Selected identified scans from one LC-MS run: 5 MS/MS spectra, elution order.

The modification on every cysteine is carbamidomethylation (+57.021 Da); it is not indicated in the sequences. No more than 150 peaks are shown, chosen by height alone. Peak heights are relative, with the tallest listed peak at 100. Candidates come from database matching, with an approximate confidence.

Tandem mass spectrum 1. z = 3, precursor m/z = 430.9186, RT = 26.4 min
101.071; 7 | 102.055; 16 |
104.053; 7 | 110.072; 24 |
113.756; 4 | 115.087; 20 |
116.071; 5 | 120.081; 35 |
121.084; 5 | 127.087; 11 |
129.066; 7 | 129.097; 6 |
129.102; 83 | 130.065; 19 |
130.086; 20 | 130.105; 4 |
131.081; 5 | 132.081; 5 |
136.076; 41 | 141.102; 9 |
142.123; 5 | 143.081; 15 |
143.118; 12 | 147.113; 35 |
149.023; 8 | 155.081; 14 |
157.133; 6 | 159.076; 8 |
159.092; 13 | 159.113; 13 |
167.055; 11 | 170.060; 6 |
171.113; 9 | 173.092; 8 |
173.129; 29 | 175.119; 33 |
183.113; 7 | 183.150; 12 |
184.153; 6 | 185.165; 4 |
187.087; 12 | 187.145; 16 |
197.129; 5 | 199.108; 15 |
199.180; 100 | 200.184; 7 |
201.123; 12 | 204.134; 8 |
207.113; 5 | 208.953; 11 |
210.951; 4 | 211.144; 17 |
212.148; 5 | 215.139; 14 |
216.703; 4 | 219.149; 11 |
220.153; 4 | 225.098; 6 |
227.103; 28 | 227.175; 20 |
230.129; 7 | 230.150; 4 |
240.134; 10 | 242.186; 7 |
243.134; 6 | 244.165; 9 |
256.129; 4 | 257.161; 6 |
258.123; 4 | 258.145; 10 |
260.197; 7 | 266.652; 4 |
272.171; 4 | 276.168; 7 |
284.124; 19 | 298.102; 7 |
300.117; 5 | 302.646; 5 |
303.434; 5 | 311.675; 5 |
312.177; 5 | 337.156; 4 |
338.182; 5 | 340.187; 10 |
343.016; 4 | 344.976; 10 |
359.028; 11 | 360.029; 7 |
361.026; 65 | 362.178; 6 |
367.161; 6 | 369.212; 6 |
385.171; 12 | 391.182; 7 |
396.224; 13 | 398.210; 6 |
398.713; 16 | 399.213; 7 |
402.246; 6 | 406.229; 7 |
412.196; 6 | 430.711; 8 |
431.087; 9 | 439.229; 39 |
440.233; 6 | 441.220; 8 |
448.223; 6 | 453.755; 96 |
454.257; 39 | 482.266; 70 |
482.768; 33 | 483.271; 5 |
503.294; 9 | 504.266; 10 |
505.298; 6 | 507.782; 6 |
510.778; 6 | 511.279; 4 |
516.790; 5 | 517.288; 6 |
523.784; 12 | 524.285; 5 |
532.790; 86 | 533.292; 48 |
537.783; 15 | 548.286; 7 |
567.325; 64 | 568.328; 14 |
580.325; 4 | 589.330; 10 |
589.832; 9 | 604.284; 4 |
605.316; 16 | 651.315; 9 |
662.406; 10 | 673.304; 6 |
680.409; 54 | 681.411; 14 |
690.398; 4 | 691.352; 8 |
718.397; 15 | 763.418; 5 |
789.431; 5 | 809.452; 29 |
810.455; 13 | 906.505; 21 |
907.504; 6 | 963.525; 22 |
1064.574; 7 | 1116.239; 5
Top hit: IITGPEIKYTR [99%]
Calculated monoisotopic mass: 1289.7343 Da
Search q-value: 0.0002
Order taken from the database: none
Annotated peaks:
175.119,y1
276.168,y2
439.229,y3
567.325,y4
680.409,y5
809.452,y6
906.505,y7
453.755,y7(2+)
963.525,y8
482.266,y8(2+)
1064.574,y9
532.790,y9(2+)
589.330,y10(2+)
227.175,b2
396.224,y6-H2O(2+)
523.784,y9-H2O(2+)
580.325,y10-H2O(2+)
199.180,a2
127.087,internal-GP-CO
131.081,internal-TG-CO
155.081,internal-GP
159.076,internal-TG
187.145,internal-IT-CO
197.129,internal-IT-H2O
199.108,internal-PE-CO
215.139,internal-IT
227.103,internal-PE
242.186,internal-IK
243.134,internal-EI
256.129,internal-TGP
284.124,internal-GPE
340.187,internal-PEI
369.212,internal-ITGP
385.171,internal-TGPE
102.055,imm. E
136.076,imm. Y
200.184,a2 iso1
440.233,y3 iso1
454.257,y7(2+) iso1
482.768,y8(2+) iso1
483.271,y8(2+) iso2
524.285,y9-H2O(2+) iso1
533.292,y9(2+) iso1
568.328,y4 iso1
589.832,y10(2+) iso1
681.411,y5 iso1
810.455,y6 iso1
907.504,y7 iso1

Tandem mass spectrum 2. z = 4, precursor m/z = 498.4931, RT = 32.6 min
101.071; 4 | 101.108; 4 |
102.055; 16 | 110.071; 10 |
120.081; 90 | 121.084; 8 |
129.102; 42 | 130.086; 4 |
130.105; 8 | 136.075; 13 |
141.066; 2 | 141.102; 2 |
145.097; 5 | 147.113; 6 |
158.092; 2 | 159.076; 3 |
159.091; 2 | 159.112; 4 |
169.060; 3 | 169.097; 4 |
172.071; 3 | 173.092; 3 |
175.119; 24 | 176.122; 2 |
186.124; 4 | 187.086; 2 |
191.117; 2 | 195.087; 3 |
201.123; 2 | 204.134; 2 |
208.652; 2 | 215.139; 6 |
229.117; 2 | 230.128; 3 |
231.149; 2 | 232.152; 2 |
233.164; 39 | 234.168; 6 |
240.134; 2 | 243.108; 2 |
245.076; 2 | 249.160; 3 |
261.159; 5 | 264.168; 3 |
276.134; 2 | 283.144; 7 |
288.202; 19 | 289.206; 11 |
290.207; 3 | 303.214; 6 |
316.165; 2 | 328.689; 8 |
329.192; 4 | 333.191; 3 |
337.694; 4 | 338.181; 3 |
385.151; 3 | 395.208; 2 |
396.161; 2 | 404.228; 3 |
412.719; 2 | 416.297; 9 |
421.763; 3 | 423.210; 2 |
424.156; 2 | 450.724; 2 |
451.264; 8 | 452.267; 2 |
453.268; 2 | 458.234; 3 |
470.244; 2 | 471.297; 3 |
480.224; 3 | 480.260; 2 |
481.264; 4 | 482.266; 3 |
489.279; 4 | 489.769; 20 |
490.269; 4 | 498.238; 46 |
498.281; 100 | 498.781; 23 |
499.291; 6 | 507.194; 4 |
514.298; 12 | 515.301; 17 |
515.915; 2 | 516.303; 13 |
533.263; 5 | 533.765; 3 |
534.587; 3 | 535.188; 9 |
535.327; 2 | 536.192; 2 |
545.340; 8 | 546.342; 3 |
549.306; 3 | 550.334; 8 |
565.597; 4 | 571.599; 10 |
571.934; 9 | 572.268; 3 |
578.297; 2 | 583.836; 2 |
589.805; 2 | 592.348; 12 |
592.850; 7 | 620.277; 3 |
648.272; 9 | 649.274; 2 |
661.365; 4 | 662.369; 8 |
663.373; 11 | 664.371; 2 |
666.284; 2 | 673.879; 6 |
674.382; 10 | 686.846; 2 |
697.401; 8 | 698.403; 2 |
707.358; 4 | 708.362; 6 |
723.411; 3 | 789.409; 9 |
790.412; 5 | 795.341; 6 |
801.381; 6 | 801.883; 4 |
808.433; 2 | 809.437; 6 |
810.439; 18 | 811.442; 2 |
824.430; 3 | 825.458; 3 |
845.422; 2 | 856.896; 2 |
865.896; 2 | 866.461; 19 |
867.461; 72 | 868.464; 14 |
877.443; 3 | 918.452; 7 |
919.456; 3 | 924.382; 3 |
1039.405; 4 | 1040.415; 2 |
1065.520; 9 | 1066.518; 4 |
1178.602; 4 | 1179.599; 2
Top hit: FIEGGDGHLFEDEEIKR [99%]
Calculated monoisotopic mass: 1989.9432 Da
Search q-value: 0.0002
Order taken from the database: F1-I2, G4-D6, G7-H8
Annotated peaks:
175.119,y1
303.214,y2
416.297,y3
208.652,y3(2+)
545.340,y4
674.382,y5
337.694,y5(2+)
789.409,y6
395.208,y6(2+)
918.452,y7
1065.520,y8
533.263,y8(2+)
1178.602,y9
589.805,y9(2+)
686.846,y11(2+)
458.234,y11(3+)
801.381,y14(2+)
534.587,y14(3+)
865.896,y15(2+)
261.159,b2
158.092,y1-NH3
264.168,y4-H2O(2+)
328.689,y5-H2O(2+)
450.724,y7-H2O(2+)
856.896,y15-H2O(2+)
795.341,b8-H2O
233.164,a2
101.108,imm. K
102.055,imm. E
110.071,imm. H
120.081,imm. F
121.084,imm. F iso1
176.122,y1 iso1
234.168,a2 iso1
329.192,y5-H2O(2+) iso1
533.765,y8(2+) iso1
546.342,y4 iso1
790.412,y6 iso1
801.883,y14(2+) iso1
919.456,y7 iso1
1066.518,y8 iso1
1179.599,y9 iso1
Likely interfering peptide: KGFFPEIR (2+), giving b2 186.124, y2 288.202, b3 333.191, b4 480.260, y4 514.298, y5 661.365, y6 808.433

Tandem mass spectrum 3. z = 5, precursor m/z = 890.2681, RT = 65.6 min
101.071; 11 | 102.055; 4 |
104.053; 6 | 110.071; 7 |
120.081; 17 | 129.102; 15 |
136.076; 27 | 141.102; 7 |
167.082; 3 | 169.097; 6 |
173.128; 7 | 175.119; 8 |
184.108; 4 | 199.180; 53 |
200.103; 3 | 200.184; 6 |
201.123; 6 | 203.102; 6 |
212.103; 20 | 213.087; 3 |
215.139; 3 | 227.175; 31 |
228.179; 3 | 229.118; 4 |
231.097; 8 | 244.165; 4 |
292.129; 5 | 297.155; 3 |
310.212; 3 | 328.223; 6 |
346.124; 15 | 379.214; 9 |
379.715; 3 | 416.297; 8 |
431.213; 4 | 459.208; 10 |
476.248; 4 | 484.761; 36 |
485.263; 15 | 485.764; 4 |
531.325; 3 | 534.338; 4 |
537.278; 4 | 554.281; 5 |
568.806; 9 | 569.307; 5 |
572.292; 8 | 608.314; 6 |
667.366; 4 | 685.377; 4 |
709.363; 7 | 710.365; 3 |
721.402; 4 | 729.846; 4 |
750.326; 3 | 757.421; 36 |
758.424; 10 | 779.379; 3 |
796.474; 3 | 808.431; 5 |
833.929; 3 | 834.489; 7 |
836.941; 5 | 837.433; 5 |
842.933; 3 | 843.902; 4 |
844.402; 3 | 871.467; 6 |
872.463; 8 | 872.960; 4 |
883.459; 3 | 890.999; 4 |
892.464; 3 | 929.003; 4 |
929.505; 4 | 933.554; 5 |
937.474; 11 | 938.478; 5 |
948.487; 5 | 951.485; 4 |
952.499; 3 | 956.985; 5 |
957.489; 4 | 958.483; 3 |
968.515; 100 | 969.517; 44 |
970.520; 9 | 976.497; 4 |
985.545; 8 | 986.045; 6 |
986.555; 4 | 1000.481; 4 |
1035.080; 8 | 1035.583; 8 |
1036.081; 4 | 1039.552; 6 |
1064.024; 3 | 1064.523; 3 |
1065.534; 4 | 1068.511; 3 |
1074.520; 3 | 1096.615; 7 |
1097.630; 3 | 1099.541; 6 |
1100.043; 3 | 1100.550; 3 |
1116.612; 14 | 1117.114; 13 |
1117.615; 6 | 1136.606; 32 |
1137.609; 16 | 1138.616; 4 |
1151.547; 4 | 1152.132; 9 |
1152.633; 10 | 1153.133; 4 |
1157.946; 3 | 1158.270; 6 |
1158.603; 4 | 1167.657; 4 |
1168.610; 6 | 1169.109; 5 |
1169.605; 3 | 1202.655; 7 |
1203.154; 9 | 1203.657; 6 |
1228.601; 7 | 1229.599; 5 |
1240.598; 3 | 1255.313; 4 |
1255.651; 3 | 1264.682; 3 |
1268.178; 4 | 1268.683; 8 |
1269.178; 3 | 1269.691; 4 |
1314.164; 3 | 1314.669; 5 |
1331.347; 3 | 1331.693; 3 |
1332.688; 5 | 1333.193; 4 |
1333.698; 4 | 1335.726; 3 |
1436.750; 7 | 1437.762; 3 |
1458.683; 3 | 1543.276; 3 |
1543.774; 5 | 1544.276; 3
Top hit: LLTEDIYQPRAPSAEVEMTAYVILAHVTAQPAPNPEDLKR [99%]
Calculated monoisotopic mass: 4446.2893 Da
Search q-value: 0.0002
Order taken from the database: E4-D5, Y7-Q8, P9-E15, H26-V27, T28-Q30, P35-E36, L38-K39
Annotated peaks:
175.119,y1
416.297,y3
531.325,y4
757.421,y6
379.214,y6(2+)
871.467,y7
968.515,y8
484.761,y8(2+)
1039.552,y9
1136.606,y10
568.806,y10(2+)
1436.750,y13
836.941,y15(2+)
872.463,y16(2+)
929.003,y17(2+)
985.545,y18(2+)
1035.080,y19(2+)
1116.612,y20(2+)
1152.132,y21(2+)
1202.655,y22(2+)
1268.178,y23(2+)
1332.688,y24(2+)
1157.946,y32(3+)
227.175,b2
328.223,b3
572.292,b5
685.377,b6
976.497,b8
842.933,b15(2+)
892.464,b16(2+)
956.985,b17(2+)
951.485,y8-NH3
476.248,y8-NH3(2+)
310.212,b3-H2O
554.281,b5-H2O
667.366,b6-H2O
833.929,b15-H2O(2+)
883.459,b16-H2O(2+)
1064.024,b19-H2O(2+)
1099.541,b20-H2O(2+)
199.180,a2
141.102,internal-AP-CO
169.097,internal-AP
173.128,internal-VT-CO
184.108,internal-PN-CO
200.103,internal-AQ
201.123,internal-VT
203.102,internal-TE-CO
212.103,internal-PN
213.087,internal-TE-H2O
215.139,internal-LT
229.118,internal-DI
231.097,internal-TE
292.129,internal-YQ
297.155,internal-AQP
346.124,internal-TED
459.208,internal-LTED
101.071,imm. Q
102.055,imm. E
104.053,imm. M
110.071,imm. H
136.076,imm. Y
200.184,a2 iso1
228.179,b2 iso1
379.715,y6(2+) iso1
485.263,y8(2+) iso1
485.764,y8(2+) iso2
569.307,y10(2+) iso1
758.424,y6 iso1
872.960,y16(2+) iso1
929.505,y17(2+) iso1
957.489,b17(2+) iso1
969.517,y8 iso1
970.520,y8 iso2
986.045,y18(2+) iso1
986.555,y18(2+) iso2
1035.583,y19(2+) iso1
1036.081,y19(2+) iso2
1064.523,b19-H2O(2+) iso1
1100.043,b20-H2O(2+) iso1
1100.550,b20-H2O(2+) iso2
1117.114,y20(2+) iso1
1117.615,y20(2+) iso2
1137.609,y10 iso1
1138.616,y10 iso2
1152.633,y21(2+) iso1
1153.133,y21(2+) iso2
1203.154,y22(2+) iso1
1203.657,y22(2+) iso2
1268.683,y23(2+) iso1
1269.178,y23(2+) iso2
1333.193,y24(2+) iso1
1333.698,y24(2+) iso2
1437.762,y13 iso1

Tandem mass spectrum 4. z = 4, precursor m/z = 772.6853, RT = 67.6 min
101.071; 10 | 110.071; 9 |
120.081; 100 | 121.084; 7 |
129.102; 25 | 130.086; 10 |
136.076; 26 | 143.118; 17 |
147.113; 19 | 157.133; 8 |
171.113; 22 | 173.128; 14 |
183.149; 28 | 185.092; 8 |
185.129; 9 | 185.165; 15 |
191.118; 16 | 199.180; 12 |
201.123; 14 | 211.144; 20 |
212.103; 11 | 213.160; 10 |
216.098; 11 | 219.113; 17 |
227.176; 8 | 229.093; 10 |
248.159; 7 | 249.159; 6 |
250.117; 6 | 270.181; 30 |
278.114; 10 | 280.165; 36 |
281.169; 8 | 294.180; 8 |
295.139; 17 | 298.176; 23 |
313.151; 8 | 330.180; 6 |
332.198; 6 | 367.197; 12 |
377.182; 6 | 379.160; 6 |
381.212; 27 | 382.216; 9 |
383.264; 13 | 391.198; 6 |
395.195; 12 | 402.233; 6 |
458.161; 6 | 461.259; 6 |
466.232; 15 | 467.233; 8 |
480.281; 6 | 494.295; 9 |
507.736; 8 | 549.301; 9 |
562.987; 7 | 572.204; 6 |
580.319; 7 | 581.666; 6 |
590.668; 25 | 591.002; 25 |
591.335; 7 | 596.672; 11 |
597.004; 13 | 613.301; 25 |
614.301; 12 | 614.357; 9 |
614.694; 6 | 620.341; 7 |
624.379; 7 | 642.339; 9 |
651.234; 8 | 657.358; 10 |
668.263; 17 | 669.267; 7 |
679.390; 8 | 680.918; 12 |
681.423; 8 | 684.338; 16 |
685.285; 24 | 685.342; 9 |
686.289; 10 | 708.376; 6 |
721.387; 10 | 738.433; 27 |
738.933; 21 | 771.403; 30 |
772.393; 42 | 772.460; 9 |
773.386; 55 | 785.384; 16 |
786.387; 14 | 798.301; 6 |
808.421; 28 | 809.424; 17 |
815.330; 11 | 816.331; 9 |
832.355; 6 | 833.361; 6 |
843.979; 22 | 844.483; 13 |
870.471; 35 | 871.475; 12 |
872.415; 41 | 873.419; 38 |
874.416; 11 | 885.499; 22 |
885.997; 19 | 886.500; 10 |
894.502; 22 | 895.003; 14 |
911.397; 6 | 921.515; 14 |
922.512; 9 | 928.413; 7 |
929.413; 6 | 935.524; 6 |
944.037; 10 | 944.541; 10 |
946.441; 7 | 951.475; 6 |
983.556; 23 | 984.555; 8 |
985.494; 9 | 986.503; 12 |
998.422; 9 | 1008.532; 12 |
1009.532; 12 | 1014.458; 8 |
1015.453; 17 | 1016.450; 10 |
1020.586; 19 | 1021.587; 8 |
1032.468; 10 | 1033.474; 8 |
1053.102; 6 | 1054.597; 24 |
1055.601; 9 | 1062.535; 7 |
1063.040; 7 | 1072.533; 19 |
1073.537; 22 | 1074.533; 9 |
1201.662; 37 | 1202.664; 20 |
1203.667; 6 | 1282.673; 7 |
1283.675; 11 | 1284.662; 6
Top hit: GSHGKIVELVKVLDPNTVFALVNYISFK [99%]
Calculated monoisotopic mass: 3086.7168 Da
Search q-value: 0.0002
Order taken from the database: G1-I6, K11-V12, P15-N16, V22-N23
Annotated peaks:
147.113,y1
294.180,y2
381.212,y3
494.295,y4
657.358,y5
870.471,y7
983.556,y8
1054.597,y9
1201.662,y10
580.319,b6
679.390,b7
808.421,b8
921.515,b9
461.259,b9(2+)
1020.586,b10
624.379,b12(2+)
680.918,b13(2+)
738.433,b14(2+)
843.979,b16(2+)
562.987,b16(3+)
894.502,b17(2+)
596.672,b17(3+)
944.037,b18(2+)
1053.102,b20(2+)
129.102,y1-H2O
130.086,y1-NH3
885.499,b17-H2O(2+)
935.524,b18-NH3(2+)
295.139,internal-PNT-H2O
313.151,internal-PNT
332.198,internal-FAL
377.182,internal-VNY
391.198,internal-NYI
110.071,imm. H
120.081,imm. F
136.076,imm. Y
121.084,imm. F iso1
382.216,y3 iso1
597.004,b17(3+) iso1
681.423,b13(2+) iso1
738.933,b14(2+) iso1
809.424,b8 iso1
844.483,b16(2+) iso1
871.475,y7 iso1
885.997,b17-H2O(2+) iso1
886.500,b17-H2O(2+) iso2
895.003,b17(2+) iso1
922.512,b9 iso1
944.541,b18(2+) iso1
984.555,y8 iso1
1021.587,b10 iso1
1055.601,y9 iso1
1202.664,y10 iso1
1203.667,y10 iso2
Likely interfering peptide: NNNDNIFLSPLSISTAFAM[Oxidation]TK (3+), giving b2 229.093, y2 248.159, y3 395.195, b4 458.161, y4 466.232, b5 572.204, y5 613.301, y6 684.338, b6 685.285, y7 785.384, b7 832.355, y8 872.415, b9 1032.468, y10 1072.533, y12 1282.673

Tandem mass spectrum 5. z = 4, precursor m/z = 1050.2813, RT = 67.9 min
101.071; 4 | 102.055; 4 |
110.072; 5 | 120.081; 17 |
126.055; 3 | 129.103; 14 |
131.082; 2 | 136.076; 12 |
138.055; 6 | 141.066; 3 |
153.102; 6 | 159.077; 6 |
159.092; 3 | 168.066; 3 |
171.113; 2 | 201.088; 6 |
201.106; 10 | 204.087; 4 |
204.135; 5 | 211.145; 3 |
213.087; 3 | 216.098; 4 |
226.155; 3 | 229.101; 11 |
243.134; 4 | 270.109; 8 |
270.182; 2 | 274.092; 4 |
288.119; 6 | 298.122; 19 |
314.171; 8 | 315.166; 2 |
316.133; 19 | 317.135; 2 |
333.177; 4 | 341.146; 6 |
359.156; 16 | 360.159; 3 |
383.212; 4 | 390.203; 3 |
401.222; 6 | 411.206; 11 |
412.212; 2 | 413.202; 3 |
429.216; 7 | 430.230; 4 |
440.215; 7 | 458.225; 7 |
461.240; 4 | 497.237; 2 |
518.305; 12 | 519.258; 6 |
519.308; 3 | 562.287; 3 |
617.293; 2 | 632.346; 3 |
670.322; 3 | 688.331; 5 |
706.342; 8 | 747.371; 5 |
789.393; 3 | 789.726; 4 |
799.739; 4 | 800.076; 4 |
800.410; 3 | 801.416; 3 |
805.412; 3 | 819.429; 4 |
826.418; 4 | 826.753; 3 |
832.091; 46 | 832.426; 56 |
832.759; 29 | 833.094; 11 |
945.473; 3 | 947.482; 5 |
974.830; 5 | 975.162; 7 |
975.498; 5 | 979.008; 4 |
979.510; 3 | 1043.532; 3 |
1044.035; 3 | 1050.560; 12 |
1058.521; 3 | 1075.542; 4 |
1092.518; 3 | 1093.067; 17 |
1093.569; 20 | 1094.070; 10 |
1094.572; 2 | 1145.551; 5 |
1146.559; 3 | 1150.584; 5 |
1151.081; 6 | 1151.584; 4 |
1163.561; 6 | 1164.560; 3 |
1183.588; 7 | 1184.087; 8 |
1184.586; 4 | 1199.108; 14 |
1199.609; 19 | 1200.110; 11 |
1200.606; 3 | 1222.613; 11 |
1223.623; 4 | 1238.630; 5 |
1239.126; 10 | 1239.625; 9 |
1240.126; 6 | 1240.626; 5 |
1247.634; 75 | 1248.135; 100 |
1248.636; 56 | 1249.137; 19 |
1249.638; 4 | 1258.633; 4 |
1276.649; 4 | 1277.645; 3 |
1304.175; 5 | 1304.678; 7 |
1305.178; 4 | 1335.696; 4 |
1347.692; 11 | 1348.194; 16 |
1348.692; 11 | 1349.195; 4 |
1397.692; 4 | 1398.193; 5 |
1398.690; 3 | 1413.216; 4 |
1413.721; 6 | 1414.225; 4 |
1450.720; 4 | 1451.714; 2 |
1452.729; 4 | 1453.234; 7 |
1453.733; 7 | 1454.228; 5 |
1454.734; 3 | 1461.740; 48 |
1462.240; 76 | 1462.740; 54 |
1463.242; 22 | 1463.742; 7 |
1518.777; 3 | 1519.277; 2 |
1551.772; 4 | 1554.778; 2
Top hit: GTEAVGSTFLEAIPMSLPPDVEFNRPFLCILYDRNTK [99%]
Calculated monoisotopic mass: 4197.0915 Da
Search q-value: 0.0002
Order taken from the database: G1-T2, G6-E11, F23-D33, R34-K37
Annotated peaks:
518.305,y4
979.008,y15(2+)
1043.532,y16(2+)
1093.067,y17(2+)
1150.584,y18(2+)
1199.108,y19(2+)
799.739,y19(3+)
1247.634,y20(2+)
832.091,y20(3+)
1304.175,y21(2+)
1347.692,y22(2+)
1413.216,y23(2+)
1461.740,y24(2+)
974.830,y24(3+)
159.077,b2
288.119,b3
359.156,b4
458.225,b5
1092.518,b11
1163.561,b12
1276.649,b13
129.103,y1-H2O
1238.630,y20-H2O(2+)
1239.126,y20-NH3(2+)
1452.729,y24-H2O(2+)
141.066,b2-H2O
270.109,b3-H2O
341.146,b4-H2O
440.215,b5-H2O
497.237,b6-H2O
945.473,b10-H2O
1145.551,b12-H2O
1258.633,b13-H2O
131.082,a2
430.230,a5
171.113,internal-AV
201.088,internal-EA
201.106,internal-PM-CO
211.145,internal-IP
213.087,internal-PD
216.098,internal-NT
229.101,internal-PM
243.134,internal-LE
298.122,internal-PMS-H2O
314.171,internal-LEA
315.166,internal-AVGS
316.133,internal-PMS
390.203,internal-FLE
429.216,internal-IPMS
461.240,internal-FLEA
102.055,imm. E
120.081,imm. F
136.076,imm. Y
317.135,internal-PMS iso1
360.159,b4 iso1
519.308,y4 iso1
800.076,y19(3+) iso1
800.410,y19(3+) iso2
832.426,y20(3+) iso1
832.759,y20(3+) iso2
833.094,y20(3+) iso3
975.162,y24(3+) iso1
975.498,y24(3+) iso2
979.510,y15(2+) iso1
1044.035,y16(2+) iso1
1093.569,y17(2+) iso1
1094.070,y17(2+) iso2
1094.572,y17(2+) iso3
1146.559,b12-H2O iso1
1151.081,y18(2+) iso1
1151.584,y18(2+) iso2
1164.560,b12 iso1
1199.609,y19(2+) iso1
1200.110,y19(2+) iso2
1200.606,y19(2+) iso3
1239.625,y20-NH3(2+) iso1
1240.126,y20-NH3(2+) iso2
1240.626,y20-NH3(2+) iso3
1248.135,y20(2+) iso1
1248.636,y20(2+) iso2
1249.137,y20(2+) iso3
1277.645,b13 iso1
1304.678,y21(2+) iso1
1305.178,y21(2+) iso2
1348.194,y22(2+) iso1
1348.692,y22(2+) iso2
1349.195,y22(2+) iso3
1413.721,y23(2+) iso1
1414.225,y23(2+) iso2
1453.234,y24-H2O(2+) iso1
1453.733,y24-H2O(2+) iso2
1454.228,y24-H2O(2+) iso3
1462.240,y24(2+) iso1
1462.740,y24(2+) iso2
1463.242,y24(2+) iso3

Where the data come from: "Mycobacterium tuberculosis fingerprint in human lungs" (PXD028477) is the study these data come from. The study's record names Homo sapiens and Mycobacterium tuberculosis H37Rv. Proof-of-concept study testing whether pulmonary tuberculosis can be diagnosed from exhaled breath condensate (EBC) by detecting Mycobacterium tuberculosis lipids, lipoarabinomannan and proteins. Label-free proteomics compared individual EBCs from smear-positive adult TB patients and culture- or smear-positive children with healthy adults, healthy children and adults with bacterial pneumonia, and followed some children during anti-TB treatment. Sample conditions: material: exhaled breath condensate; extract: total protein, trypsin digest. Enzyme used for proteolysis: trypsin. MS instrument: Q Exactive HF-X.